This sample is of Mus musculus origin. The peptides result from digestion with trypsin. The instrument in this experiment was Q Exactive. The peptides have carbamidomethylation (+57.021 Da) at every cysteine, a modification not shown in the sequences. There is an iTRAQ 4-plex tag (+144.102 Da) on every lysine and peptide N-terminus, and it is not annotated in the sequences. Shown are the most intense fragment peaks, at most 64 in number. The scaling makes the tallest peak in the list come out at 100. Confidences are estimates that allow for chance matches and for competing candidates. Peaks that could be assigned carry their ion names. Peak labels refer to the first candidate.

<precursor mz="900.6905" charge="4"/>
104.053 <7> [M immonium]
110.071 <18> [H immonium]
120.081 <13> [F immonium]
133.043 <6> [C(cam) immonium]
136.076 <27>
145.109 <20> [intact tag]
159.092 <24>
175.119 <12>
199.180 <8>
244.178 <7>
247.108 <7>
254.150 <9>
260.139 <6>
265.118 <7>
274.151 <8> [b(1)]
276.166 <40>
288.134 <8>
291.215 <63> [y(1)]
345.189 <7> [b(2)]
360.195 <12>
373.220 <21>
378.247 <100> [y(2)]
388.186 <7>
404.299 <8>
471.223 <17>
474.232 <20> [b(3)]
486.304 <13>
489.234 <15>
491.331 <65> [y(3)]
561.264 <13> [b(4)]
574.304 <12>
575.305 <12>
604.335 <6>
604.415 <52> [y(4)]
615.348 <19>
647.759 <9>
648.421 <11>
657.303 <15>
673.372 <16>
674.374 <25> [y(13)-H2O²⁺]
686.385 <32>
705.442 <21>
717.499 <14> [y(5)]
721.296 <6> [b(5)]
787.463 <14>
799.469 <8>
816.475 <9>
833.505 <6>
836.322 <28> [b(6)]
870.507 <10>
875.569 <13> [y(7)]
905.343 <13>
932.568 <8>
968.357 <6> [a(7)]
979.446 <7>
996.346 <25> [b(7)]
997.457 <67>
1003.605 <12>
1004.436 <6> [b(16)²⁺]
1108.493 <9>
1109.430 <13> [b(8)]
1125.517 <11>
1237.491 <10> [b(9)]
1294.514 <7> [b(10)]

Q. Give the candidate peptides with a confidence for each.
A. EAESCDCLQGFQLTHSLGGGTGSGMGTLLISK (confidence 99%)

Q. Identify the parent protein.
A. Tubulin beta-4A chain (Tubb4a, Q9D6F9), residues 123 to 154 (shared; other genes: 2).

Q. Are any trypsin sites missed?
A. There are none.

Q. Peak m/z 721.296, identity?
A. That peak, m/z 721.296, is b(5): the first 5 residues (EAESC), charge 1+.

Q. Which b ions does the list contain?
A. b1, b2, b3, b4, b5, b6, b7, b8, b9, b10 and b16.